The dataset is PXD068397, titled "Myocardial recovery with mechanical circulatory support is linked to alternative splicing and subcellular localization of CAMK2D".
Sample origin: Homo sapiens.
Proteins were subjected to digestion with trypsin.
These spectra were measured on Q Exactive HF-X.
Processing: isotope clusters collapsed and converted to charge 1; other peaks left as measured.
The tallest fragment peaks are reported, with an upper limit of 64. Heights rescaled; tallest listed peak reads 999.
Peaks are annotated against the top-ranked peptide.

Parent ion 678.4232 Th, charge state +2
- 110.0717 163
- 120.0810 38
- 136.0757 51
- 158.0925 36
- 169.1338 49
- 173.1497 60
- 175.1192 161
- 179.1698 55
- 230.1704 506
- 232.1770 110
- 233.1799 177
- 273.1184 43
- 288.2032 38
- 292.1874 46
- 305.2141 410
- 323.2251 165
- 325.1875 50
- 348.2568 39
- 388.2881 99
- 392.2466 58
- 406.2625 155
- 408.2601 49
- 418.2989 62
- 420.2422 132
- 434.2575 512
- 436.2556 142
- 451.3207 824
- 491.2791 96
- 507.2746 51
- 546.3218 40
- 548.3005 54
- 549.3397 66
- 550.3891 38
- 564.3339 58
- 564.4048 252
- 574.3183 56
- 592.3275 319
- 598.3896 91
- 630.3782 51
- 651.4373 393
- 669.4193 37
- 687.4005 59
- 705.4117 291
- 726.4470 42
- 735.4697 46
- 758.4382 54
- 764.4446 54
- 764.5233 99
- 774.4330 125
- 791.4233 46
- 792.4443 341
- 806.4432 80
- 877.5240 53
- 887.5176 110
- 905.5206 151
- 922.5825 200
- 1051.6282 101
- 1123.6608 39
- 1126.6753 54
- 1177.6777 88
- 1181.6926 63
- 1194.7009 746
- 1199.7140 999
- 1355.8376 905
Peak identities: precursor = 1355.8376, y1 = 451.3207, b1 = 434.2575, cleaved tag = 305.2141, y3 = 651.4373, b5 = 792.4443, b3 = 592.3275, b4 = 705.4117, y2 = 564.4048, y6 = 922.5825, a1 = 406.2625, b6 = 905.5206, b5-H2O = 774.4330, b6-H2O = 887.5176, y4 = 764.5233, b2 = 491.2791, b4-H2O = 687.4005, a3 = 564.3339, b3-H2O = 574.3183, a5 = 764.4446, precursor-H2O(2+) = 669.4193
Best hit: [TMTpro]-EGTISIK[TMTpro] (prob. 0.98)
Mods: a TMTpro tag on the N-terminus and a TMTpro tag on K7; Elemental formula: C48[13C]14H108N10[15N]4O18; Monoisotopic mass: 1354.8317 Da; Precursor mass error: +0.1 ppm; Backbone bonds with an ion: 6 of 6; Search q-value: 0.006; From protein: Titin (TTN, Q8WZ42); Protein positions: 20992-20998; Taxon: Homo sapiens; Measured neutral mass: 1354.832 Da; Order not shown by the fragments: none